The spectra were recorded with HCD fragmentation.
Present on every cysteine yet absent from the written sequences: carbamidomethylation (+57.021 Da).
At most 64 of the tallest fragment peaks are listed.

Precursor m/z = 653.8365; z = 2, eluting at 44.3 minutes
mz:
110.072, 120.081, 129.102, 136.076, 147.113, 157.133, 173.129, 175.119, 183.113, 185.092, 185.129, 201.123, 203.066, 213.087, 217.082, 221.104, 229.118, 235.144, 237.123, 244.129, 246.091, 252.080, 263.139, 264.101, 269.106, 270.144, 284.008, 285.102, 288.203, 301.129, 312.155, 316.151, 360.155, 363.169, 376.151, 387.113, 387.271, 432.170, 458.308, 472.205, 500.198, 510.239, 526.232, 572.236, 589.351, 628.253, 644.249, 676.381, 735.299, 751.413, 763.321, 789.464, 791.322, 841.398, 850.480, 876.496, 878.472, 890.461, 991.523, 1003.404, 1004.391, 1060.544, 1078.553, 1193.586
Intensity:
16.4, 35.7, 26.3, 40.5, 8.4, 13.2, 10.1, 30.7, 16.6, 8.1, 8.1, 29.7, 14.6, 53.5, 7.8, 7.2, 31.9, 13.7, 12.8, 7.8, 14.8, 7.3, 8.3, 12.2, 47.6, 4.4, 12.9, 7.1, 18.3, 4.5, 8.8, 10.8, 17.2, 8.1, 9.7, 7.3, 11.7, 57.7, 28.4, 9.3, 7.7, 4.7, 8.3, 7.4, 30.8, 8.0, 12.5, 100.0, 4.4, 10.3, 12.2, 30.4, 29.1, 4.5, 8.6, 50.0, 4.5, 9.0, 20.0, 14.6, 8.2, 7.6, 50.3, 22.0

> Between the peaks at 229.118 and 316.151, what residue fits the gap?
Peak-to-peak difference 87.033; matches serine (S), residue mass 87.032.

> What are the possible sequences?
LDSDSLSMAVLR
Estimated probability: 99%
Next best: none found

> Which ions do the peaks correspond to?
ion	m/z
y1 +R	175.12
y2 +L	288.20
y3 +V	387.27
y4 +A	458.31
y5 +M	589.35
y6 +S	676.38
y7 +L	789.46
y8 +S	876.50
y9 +D	991.52
y10 +S	1078.55
y11 +D	1193.59
b2 +LD	229.12
b3 +S	316.15
y10-H2O	1060.54
b5-H2O	500.20
a2	201.12
int. DS	203.07

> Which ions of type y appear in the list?
y1, y2, y3, y4, y5, y6, y7, y8, y9, y10 and y11.

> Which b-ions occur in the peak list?
b2 and b3.

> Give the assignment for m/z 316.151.
The ion at m/z 316.151 is b3, corresponding to the first 3 residues (LDS), charge 1+.

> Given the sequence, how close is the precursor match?
The theoretical m/z is 653.8372, which gives an error of -1.1 ppm.